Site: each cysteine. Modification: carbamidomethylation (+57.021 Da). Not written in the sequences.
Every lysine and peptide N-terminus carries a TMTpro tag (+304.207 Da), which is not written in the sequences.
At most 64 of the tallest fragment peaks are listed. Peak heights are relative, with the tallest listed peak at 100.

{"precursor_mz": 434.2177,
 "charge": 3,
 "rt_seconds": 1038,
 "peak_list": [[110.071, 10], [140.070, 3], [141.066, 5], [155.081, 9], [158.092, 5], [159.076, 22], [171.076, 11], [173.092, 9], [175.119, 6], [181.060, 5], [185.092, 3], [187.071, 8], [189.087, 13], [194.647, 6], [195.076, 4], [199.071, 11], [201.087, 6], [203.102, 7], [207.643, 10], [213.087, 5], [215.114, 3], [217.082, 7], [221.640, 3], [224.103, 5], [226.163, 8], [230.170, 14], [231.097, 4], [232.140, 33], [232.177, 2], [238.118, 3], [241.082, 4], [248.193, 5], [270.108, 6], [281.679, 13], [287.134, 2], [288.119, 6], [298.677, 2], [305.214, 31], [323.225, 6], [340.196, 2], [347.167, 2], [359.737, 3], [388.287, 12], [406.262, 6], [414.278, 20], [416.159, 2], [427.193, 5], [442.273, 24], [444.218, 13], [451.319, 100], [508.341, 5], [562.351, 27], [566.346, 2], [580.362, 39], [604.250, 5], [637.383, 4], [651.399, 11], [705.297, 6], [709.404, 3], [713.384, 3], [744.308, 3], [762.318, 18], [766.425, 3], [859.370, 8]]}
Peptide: HPGTCPDGR, probability 0.99
Modifications: only the fixed ones | Chemical formula: C47[13C]7H86N16[15N]2O17S | Monoisotopic mass: 1299.6315 Da | Precursor mass error: -0.1 ppm | Share of listed intensity explained: 32% | Cleavages seen: 8 of 8 | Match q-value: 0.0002 | Protein match: Latent-transforming growth factor beta-binding protein 2 (Ltbp2, O08999) | Protein positions: 967-975 | Taxon: Mus musculus | Observed mass: 1299.631 Da | Stretches of unproven order: none
Fragment ions:
y1: 175.119
y2: 232.140
y3: 347.167
y4: 444.218
y5: 604.250
y6: 705.297
y7: 762.318
y8: 859.370
b1: 442.273
b1^2: 221.640
b3^2: 298.677
y1-NH3: 158.092
y2-NH3: 215.114
y4-NH3: 427.193
y7-H2O: 744.308
b4-H2O^2: 340.196
a1: 414.278
internal-PDG: 270.108
internal-PGTC: 416.159
immonium H: 110.071
cleaved tag: 305.214

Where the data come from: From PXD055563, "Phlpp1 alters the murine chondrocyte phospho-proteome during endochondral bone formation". Organism(s): Mus musculus. Conditions of this sample: material: chondrocytes; extract: total protein (unenriched); fraction: 04. Digestion was done with trypsin. Instrument for these spectra: Orbitrap Fusion Lumos.